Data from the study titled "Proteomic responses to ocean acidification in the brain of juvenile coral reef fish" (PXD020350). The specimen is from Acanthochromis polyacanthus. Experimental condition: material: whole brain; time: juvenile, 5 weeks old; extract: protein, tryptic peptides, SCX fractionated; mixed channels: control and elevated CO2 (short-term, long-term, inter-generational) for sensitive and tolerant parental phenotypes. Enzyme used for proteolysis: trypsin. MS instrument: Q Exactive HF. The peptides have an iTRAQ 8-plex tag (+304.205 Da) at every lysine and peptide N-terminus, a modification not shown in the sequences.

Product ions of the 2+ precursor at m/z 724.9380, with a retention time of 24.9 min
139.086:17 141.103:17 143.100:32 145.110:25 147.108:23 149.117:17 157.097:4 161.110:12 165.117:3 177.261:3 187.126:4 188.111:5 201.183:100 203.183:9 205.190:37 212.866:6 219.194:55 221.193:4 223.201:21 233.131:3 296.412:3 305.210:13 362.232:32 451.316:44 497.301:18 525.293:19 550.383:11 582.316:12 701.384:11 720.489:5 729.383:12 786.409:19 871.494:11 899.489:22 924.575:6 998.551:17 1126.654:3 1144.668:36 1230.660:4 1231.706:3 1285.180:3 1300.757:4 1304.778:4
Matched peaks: 451.316 y1 | 550.383 y2 | 720.489 y4 | 924.575 y6 | 362.232 b1 | 525.293 b2 | 582.316 b3 | 729.383 b4 | 786.409 b5 | 899.489 b6 | 998.551 b7 | 497.301 a2 | 701.384 a4 | 871.494 a6 | 305.210 intact tag
Hits:
- GYGFGLVK, probability 99%
Mass error: -2.4 ppm
Matched intensity: 35%
Bonds covered: 7 of 7
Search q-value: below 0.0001
Stretches of unproven order: none